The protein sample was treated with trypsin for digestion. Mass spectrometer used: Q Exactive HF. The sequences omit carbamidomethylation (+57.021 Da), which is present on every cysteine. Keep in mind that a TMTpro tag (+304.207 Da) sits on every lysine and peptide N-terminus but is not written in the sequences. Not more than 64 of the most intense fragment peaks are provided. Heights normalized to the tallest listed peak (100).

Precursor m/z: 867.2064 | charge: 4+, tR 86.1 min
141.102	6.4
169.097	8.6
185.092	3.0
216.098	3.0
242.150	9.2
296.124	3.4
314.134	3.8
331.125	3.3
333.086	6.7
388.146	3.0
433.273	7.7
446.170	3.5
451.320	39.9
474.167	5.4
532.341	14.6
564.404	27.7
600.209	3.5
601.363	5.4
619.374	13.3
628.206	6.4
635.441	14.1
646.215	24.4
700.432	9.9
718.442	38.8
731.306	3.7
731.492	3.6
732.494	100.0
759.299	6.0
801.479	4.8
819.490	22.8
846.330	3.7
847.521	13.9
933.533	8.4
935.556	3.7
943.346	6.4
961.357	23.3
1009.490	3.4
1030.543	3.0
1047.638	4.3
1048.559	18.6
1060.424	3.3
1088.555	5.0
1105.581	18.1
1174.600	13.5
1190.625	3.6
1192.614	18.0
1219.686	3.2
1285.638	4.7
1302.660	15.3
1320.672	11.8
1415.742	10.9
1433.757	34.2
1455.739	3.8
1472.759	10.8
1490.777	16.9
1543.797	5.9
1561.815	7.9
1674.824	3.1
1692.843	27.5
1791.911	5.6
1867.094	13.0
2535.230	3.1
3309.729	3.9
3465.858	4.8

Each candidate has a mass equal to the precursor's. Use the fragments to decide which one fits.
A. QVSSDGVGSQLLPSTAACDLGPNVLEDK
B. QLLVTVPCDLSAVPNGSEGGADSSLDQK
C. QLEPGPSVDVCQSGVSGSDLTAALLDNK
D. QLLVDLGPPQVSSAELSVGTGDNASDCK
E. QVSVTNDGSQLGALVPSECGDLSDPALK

E, i.e. QVSVTNDGSQLGALVPSECGDLSDPALK. Number of matched b and y ions: 4 for A, 2 for B, 2 for C, 2 for D and 22 for E.

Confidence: confident, 99%
Explained peaks: {"451.320": "y1", "564.404": "y2", "635.441": "y3", "732.494": "y4", "847.521": "y5", "1047.638": "y7", "1219.686": "y9", "1692.843": "y13", "1791.911": "y14", "433.273": "b1", "532.341": "b2", "619.374": "b3", "718.442": "b4", "819.490": "b5", "933.533": "b6", "1048.559": "b7", "1105.581": "b8", "1192.614": "b9", "1320.672": "b10", "1433.757": "b11", "1490.777": "b12", "1561.815": "b13", "1674.824": "y13-H2O", "601.363": "b3-H2O", "700.432": "b4-H2O", "801.479": "b5-H2O", "1030.543": "b7-H2O", "1088.555": "b8-NH3", "1174.600": "b9-H2O", "1302.660": "b10-H2O", "1415.742": "b11-H2O", "1472.759": "b12-H2O", "1543.797": "b13-H2O", "141.102": "int(PA-CO)", "169.097": "int(PA)", "185.092": "int(PS)", "216.098": "int(TN)", "242.150": "int(QL)", "296.124": "int(PSE-H2O)", "314.134": "int(PSE)", "331.125": "int(TND)", "333.086": "int(CGD)", "388.146": "int(TNDG)", "446.170": "int(CGDL)", "474.167": "int(PSEC)", "646.215": "int(PSECGD)"}